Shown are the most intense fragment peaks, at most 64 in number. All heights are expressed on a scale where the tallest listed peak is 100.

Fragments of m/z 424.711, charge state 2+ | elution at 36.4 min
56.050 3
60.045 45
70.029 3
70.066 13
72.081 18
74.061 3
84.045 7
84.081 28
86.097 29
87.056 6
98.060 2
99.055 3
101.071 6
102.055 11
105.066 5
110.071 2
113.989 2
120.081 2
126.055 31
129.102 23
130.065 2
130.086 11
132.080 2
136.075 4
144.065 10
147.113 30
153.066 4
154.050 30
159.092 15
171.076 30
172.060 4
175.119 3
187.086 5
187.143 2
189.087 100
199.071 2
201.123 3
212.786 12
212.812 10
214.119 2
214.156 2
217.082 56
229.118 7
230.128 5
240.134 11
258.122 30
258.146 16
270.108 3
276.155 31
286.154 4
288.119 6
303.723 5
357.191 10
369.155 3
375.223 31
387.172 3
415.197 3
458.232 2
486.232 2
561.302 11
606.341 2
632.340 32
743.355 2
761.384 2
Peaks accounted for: 60.05 a1 | 72.08 Imm-V | 84.05 Imm-E-18 | 84.08 Imm-K-17 | 102.06 Imm-E | 129.10 y1-18 | 130.09 y1-17 | 147.11 y1 | 159.09 Imm-W | 189.09 a2 | 199.07 b2-18 | 201.12 VE-28 internal | 217.08 b2 | 229.12 VE internal | 230.13 AW-28 internal | 258.12 AW internal | 258.15 y2-18 | 270.11 b3-18 | 276.16 y2 | 286.15 WV internal | 288.12 b3 | 357.19 AWV internal | 375.22 y3 | 415.20 WVE internal | 486.23 EAWV internal | 561.30 y4 | 632.34 y5 | 761.38 y6
Top candidate: SEAWVEK
Posterior probability: 99%
PTMs: none; Molecular formula: C38H57N9O13; Matched intensity: 68%

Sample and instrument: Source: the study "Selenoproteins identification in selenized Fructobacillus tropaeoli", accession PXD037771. Sample organism: Fructobacillus tropaeoli. Sample conditions: strain: CRL 2034; material: cell-free extract; medium: MRSf; time: 24 h growth; extract: size-exclusion chromatography selenium peak fraction, trypsin digest. The proteins had been digested by trypsin. Acquired on Q Exactive HF with HCD.